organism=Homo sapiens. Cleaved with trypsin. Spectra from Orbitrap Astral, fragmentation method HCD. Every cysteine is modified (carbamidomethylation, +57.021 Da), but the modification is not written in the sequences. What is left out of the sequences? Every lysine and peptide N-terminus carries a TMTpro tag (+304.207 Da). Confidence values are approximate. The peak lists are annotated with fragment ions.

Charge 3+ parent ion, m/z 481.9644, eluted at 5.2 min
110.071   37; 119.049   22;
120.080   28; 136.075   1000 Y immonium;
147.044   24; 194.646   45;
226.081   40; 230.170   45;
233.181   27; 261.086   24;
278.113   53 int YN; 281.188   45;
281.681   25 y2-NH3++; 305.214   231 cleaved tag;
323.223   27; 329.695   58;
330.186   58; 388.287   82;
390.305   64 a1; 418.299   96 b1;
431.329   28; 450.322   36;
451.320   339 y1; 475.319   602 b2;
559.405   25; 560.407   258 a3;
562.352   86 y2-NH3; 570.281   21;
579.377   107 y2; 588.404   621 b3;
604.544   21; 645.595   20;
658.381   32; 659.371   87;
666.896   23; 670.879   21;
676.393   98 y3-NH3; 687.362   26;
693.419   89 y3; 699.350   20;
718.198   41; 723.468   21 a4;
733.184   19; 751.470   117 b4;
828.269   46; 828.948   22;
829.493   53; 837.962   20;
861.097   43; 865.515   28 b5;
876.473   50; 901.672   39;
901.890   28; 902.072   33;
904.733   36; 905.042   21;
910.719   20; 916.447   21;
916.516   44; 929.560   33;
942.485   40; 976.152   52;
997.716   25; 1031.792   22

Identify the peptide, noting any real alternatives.
IGLYNQK
Probability: 99%

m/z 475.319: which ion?
Assignment for m/z 475.319: b2, i.e. the first 2 residues (IG), charge 1+.

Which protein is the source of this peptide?
Synaptic vesicle membrane protein VAT-1 homolog-like (VAT1L, Q9HCJ6), residues 339 to 345.

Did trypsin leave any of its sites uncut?
No site was missed.

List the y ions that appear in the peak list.
y1, y2 and y3.